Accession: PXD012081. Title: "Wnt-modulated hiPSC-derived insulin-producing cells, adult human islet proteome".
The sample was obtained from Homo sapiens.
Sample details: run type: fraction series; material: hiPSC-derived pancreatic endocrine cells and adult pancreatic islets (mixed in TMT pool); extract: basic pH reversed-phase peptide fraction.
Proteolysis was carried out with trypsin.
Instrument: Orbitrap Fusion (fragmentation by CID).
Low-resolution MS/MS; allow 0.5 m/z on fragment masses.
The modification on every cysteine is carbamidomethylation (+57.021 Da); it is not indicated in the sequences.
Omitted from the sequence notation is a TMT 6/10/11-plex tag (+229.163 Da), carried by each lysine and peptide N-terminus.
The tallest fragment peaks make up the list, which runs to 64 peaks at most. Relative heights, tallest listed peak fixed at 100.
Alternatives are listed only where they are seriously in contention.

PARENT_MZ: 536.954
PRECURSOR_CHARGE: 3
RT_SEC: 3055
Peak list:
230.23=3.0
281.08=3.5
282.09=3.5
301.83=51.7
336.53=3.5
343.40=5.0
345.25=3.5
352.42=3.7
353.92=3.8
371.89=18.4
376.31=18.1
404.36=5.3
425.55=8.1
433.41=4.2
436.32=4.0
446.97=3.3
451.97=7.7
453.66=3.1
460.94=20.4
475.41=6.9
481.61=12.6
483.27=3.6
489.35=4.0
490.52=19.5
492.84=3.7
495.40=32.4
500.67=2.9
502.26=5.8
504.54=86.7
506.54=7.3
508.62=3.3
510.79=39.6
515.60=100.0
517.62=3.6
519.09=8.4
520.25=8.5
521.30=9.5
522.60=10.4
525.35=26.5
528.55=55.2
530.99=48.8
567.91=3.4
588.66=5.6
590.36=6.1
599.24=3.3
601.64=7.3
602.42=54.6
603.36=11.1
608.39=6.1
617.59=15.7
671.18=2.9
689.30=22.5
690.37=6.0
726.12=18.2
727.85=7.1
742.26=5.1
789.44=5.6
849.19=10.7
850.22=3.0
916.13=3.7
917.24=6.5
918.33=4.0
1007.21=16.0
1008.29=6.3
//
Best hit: QMSLCGTPEK
How sure: 99%
Molecular formula: C62[13C]8H119N15[15N]2O21S2 | Matched intensity: 47% | Species: Homo sapiens | Neutral mass: 1607.840 Da | Order taken from the database: Q1-M2, S3-L4, P8-E9
Labelled peaks:
- 301.83: y3(2+)
- 371.89: y5-H2O(2+)
- 376.31: y1
- 425.55: b5(2+)
- 453.66: b6(2+)
- 460.94: y6(2+)
- 489.35: b2
- 495.40: b7-H2O(2+)
- 504.54: b7(2+)
- 530.99: precursor-H2O(3+)
- 602.42: y3
- 603.36: y3 13C
- 689.30: b4
- 690.37: b4 13C
- 849.19: b5
- 850.22: b5 13C
- 1007.21: b7
- 1008.29: b7 13C